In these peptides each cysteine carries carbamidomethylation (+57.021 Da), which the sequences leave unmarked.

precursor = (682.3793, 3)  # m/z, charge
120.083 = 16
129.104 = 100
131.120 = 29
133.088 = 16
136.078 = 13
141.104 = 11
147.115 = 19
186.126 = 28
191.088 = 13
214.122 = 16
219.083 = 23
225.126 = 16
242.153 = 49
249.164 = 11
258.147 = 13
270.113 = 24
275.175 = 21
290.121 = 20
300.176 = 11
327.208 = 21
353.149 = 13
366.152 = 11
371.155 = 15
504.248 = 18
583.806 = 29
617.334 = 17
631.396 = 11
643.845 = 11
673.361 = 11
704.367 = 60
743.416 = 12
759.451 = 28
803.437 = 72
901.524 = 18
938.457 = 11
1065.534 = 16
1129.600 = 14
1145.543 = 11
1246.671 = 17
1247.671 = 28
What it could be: {"FKELLQPGDTIVSLNDQK": 0.90}
Mass error: +15.6 ppm; Intensity explained: 47%; Backbone bonds with an ion: 9 of 17; Source protein: endopeptidase La (CKN69_11155, A0A7Z8G405); Residues: 142-159; Neutral mass: 2044.116 Da; Order not fixed by the main ion series: F1-L5, P7-T10, N15-D16
Ions assigned:
ion	m/z
y1	147.115
y2	275.175
y4	504.248
y5	617.334
y6	704.367
y7	803.437
y12++	643.845
b5	631.396
b6	759.451
b10	1129.600
y1-H2O	129.104
y2-NH3	258.147
PGD internal	270.113
Imm-F	120.083

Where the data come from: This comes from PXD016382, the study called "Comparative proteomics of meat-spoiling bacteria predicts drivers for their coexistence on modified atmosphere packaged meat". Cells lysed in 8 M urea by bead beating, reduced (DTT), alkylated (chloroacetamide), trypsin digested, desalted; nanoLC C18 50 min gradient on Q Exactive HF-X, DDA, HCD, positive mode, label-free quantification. Sample details: material: bacterial cells; medium: meat simulation medium; time: exponential growth phase. The proteins had been digested by trypsin. The instrument was Q Exactive HF-X, and the fragmentation method was HCD.